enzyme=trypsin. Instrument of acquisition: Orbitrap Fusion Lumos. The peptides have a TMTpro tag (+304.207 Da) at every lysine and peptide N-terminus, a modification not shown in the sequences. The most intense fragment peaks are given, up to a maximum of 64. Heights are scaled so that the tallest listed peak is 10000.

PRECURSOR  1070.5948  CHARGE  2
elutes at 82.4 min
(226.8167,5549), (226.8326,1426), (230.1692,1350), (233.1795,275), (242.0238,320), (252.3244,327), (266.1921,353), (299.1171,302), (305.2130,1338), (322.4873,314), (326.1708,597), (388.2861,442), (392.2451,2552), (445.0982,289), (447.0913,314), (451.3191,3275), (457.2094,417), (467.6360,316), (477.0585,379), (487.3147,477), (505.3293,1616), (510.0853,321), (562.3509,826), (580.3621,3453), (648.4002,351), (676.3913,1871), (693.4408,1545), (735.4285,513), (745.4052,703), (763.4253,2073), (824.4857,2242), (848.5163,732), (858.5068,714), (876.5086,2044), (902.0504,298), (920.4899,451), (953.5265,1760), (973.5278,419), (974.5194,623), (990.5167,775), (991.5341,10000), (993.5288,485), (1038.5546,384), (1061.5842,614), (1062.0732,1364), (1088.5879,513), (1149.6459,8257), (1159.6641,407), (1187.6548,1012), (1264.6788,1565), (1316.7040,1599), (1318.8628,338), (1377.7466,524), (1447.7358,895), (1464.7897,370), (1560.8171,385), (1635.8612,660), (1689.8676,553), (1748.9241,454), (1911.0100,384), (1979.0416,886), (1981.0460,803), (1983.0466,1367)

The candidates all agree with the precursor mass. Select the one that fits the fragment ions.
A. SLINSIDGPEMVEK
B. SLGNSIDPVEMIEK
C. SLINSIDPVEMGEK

Answer: B
Per candidate, the matched b and y ions number 8 for A, 24 for B and 8 for C.

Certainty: 99%
Ion assignments: 451.3191 = y1; 580.3621 = y2; 693.4408 = y3; 824.4857 = y4; 953.5265 = y5; 1149.6459 = y7; 1264.6788 = y8; 1377.7466 = y9; 1464.7897 = y10; 1635.8612 = y12; 1748.9241 = y13; 392.2451 = b1; 505.3293 = b2; 562.3509 = b3; 676.3913 = b4; 763.4253 = b5; 876.5086 = b6; 991.5341 = b7; 1088.5879 = b8; 1187.6548 = b9; 1316.7040 = b10; 1447.7358 = b11; 1560.8171 = b12; 1689.8676 = b13; 487.3147 = b2-H2O; 973.5278 = b7-H2O; 648.4002 = a4; 735.4285 = a5; 848.5163 = a6; 1159.6641 = a9; 1061.5842 = precursor-H2O^2; 1062.0732 = precursor-NH3^2; 326.1708 = internal-IDP; 457.2094 = internal-PVEM; 305.2130 = whole tag